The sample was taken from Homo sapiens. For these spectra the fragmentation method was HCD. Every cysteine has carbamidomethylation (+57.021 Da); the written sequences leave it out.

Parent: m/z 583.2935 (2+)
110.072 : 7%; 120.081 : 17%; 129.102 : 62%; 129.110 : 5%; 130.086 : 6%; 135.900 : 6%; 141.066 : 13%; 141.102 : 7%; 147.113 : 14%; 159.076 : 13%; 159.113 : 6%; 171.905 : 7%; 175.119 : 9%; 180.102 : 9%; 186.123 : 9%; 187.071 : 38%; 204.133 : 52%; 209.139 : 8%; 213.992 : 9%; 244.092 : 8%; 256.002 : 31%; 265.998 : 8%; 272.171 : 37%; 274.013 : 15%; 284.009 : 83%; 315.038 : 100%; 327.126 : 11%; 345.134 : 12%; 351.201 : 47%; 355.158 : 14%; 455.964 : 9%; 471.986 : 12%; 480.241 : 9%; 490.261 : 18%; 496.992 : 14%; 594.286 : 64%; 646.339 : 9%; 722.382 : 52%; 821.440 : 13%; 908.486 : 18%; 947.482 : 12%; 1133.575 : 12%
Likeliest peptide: ADASVKNEFGK - confident, 99%
Mods: none
Chemical formula: C50H80N14O18
Calculated monoisotopic mass: 1164.5775 Da
Matched intensity: 51%
Cleavages seen: 9 of 10
Organism: Homo sapiens
Observed mass: 1164.572 Da
Residues the ladder does not order: A1-D2
Peaks accounted for: Imm-F = 120.081; y1-H2O = 129.102; y1-NH3 = 130.086; y1 = 147.113; a2 = 159.076; y2-H2O = 186.123; b2 = 187.071; y2 = 204.133; int(NE) = 244.092; b4-H2O = 327.126; b4 = 345.134; y3 = 351.201; y4 = 480.241; y9^2 = 490.261; y5 = 594.286; y6 = 722.382; y7 = 821.440; y8 = 908.486